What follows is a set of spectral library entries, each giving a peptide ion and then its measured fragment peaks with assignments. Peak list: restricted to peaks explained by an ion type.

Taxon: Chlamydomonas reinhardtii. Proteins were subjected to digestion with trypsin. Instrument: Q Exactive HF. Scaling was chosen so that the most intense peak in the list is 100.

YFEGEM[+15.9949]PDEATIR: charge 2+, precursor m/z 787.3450
120.08		3 <immonium F>
136.08		5 <immonium Y>
175.12		4 <y1>
277.12		3 <int. FE>
283.14		18 <a2>
311.14		3 <b2>
371.24		2 <y3-H2O>
589.33		9 <y5>
801.41		100 <y7>
948.44		14 <y8>
1070.51		57 <y10-CH4SO>
1199.54		64 <y11-CH4SO>
Confidence: very high, 99%